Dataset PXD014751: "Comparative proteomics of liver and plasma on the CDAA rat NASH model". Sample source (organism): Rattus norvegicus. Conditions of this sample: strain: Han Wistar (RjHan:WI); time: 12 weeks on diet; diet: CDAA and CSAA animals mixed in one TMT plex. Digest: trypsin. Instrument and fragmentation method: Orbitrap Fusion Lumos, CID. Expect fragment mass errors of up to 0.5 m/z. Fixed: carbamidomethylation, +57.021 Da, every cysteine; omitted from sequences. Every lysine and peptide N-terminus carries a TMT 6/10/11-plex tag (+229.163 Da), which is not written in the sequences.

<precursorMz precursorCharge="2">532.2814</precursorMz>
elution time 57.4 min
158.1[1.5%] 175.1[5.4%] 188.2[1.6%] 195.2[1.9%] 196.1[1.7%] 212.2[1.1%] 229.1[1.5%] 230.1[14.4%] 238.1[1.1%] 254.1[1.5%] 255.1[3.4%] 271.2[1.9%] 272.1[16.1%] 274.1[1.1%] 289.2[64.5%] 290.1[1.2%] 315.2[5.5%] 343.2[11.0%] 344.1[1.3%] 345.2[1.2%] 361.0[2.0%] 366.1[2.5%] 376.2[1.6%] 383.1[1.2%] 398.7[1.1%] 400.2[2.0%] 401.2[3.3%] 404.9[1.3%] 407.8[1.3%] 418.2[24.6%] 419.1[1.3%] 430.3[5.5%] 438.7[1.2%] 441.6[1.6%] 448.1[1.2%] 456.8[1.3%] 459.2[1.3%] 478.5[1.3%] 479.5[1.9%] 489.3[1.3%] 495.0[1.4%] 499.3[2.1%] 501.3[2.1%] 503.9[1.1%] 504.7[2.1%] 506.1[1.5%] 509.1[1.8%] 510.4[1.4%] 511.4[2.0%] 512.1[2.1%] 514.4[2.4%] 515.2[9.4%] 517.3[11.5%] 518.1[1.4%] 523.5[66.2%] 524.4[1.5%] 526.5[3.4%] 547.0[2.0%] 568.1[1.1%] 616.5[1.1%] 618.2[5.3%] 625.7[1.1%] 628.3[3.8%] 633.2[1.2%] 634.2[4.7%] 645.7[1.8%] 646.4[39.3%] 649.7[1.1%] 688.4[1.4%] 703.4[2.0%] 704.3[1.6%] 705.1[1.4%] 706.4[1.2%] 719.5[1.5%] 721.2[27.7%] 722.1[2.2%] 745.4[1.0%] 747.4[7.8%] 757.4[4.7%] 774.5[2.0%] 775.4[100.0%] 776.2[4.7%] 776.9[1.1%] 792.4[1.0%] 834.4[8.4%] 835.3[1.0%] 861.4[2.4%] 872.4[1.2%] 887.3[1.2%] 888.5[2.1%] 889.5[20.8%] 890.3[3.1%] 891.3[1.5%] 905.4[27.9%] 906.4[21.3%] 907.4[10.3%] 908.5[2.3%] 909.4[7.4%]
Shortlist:
  ISSEENR, 99%
Elemental formula: C40[13C]4H75N12[15N]O17 | Calculated monoisotopic mass: 1062.5508 Da | Matched intensity: 66% | Neutral mass: 1062.548 Da
Peak annotations:
175.1 y1
289.2 y2
418.2 y3
634.2 y5
721.2 y6
343.2 b1
430.3 b2
517.3 b3
646.4 b4
775.4 b5
889.5 b6
272.1 y2-NH3
401.2 y3-NH3
703.4 y6-H2O
499.3 b3-H2O
628.3 b4-H2O
757.4 b5-H2O
315.2 a1
523.5 parent-H2O++
419.1 y3 isotope
722.1 y6 isotope
890.3 b6 isotope